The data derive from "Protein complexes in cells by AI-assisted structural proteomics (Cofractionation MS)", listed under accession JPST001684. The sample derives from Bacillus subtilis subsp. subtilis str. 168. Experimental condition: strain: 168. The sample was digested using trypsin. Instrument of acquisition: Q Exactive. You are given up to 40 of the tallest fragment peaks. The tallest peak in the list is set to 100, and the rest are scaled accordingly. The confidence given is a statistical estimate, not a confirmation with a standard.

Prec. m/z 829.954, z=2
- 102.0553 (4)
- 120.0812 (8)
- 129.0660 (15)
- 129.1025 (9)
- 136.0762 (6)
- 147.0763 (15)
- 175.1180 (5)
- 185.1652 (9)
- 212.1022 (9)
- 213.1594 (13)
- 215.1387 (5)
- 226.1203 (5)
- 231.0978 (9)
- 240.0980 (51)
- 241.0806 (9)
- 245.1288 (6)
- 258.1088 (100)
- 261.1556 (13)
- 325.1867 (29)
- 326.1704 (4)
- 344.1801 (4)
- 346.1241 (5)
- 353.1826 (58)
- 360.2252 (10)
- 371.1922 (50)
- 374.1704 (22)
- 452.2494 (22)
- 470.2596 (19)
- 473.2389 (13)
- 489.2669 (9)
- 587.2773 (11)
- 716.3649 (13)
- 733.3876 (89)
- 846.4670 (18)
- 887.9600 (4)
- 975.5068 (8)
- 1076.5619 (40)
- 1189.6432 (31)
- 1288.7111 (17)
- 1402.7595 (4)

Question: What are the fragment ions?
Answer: 261.16 y_2 +NK, 360.23 y_3 +V, 489.27 y_4 +E, 733.39 y_6 +PF, 846.47 y_7 +I, 975.51 y_8 +E, 1076.56 y_9 +T, 1189.64 y_10 +I, 1288.71 y_11 +V, 258.11 b_2 +EQ, 371.19 b_3 +I, 470.26 b_4 +V, 129.10 y_1-H2O, 716.36 y_6-NH3, 240.10 b_2-H2O, 241.08 b_2-NH3, 353.18 b_3-H2O, 452.25 b_4-H2O, 102.06 a_1, 185.17 int IV-CO, 213.16 int IV, 215.14 int IT, 231.10 int TE, 245.13 int PF, 326.17 int ITE-H2O, 344.18 int ITE, 374.17 int PFE, 473.24 int PFEV, 120.08 imm F

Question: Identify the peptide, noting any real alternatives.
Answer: EQIVITEIPFEVNK
Match confidence: almost certain, 99%

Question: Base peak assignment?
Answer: The peak at m/z 258.1088 is b_2: the first 2 residues (EQ), charge 1+.

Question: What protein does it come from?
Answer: DNA topoisomerase 4 subunit A (parC, Q45066), residues 255 to 268.